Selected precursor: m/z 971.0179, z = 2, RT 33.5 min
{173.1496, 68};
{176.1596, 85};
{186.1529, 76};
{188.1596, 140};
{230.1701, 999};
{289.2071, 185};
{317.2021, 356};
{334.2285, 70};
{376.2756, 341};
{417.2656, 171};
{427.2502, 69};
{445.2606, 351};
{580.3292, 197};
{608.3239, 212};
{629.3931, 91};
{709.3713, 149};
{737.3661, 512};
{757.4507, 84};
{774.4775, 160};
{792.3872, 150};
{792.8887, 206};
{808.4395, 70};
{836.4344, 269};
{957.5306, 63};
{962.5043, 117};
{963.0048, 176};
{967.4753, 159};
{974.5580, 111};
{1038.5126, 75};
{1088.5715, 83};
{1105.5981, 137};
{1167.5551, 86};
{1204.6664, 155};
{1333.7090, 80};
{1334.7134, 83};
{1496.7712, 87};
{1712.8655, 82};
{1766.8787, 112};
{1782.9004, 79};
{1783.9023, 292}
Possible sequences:
  [TMT6plex]-SQYEVMAEQNRK[TMT6plex], confident, 99%
Mods: a TMT 6/10/11-plex tag on the N-terminus and a TMT 6/10/11-plex tag on K12 | Bond coverage: 9 of 11 | Protein: Keratin, type I cytoskeletal 19 (KRT19, P08727) | Position in protein: 254-265 | Observed mass: 1940.021 Da | Residues whose order the peaks leave open: Q9-R11
Peak labels:
376.2756: y1
774.4775: y4
974.5580: y6
1105.5981: y7
1204.6664: y8
1333.7090: y9
1496.7712: y10
317.2021: b1
445.2606: b2
608.3239: b3
737.3661: b4
836.4344: b5
967.4753: b6
1038.5126: b7
1167.5551: b8
629.3931: y3-NH3
757.4507: y4-NH3
957.5306: y6-NH3
1088.5715: y7-NH3
427.2502: b2-H2O
289.2071: a1
417.2656: a2
580.3292: a3
709.3713: a4
808.4395: a5
962.5043: precursor-NH3++
230.1701: intact tag
963.0048: precursor-NH3++ M+1
1334.7134: y9 M+1

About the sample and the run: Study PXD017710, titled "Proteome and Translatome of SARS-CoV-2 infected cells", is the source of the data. The sample analysed here came from Homo sapiens. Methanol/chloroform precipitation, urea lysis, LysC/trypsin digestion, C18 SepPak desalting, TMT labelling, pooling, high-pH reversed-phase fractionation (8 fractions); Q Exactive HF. Peptides were generated by digestion with trypsin. Run on Q Exactive HF, fragmented with HCD.